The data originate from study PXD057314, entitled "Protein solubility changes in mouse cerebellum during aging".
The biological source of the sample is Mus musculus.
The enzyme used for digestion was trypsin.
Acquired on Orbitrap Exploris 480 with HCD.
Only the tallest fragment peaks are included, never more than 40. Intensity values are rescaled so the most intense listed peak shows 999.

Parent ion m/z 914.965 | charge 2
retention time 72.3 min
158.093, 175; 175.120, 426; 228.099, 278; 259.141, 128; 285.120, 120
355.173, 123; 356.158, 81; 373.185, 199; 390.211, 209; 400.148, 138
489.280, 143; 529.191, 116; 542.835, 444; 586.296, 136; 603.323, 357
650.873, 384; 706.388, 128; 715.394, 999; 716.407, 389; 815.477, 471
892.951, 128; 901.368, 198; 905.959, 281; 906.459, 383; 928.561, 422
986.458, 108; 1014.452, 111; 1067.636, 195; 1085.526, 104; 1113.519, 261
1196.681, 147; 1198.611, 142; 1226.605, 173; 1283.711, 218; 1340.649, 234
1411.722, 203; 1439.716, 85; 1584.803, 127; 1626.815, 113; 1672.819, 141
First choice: [Acetyl]-GQGDESERIVINVGGTR [99%]
PTMs: acetylation on the N-terminus; Monoisotopic mass: 1827.9075 Da; Share of listed intensity explained: 94%; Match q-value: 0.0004; Taxon: Mus musculus; Measured neutral mass: 1827.915 Da; Order not shown by the fragments: G1-Q2, S6-E7, G14-T16
Identified fragments:
y1-NH3	158.093
y1	175.120
b2	228.099
y2-NH3	259.141
b3	285.120
y4-NH3	373.185
y4	390.211
b4	400.148
y5	489.280
b5	529.191
y10++	542.835
y6-NH3	586.296
y6	603.323
y12++	650.873
y13-H2O++	706.388
y13++	715.394
y7	716.407
y8	815.477
b8	901.368
p-H2O++	905.959
p-NH3++	906.459
y9	928.561
a9	986.458
b9	1014.452
y10-NH3	1067.636
a10	1085.526
b10	1113.519
y11-NH3	1196.681
a11	1198.611
b11	1226.605
y12-NH3	1283.711
b12	1340.649
a13	1411.722
b13	1439.716
y15-NH3	1584.803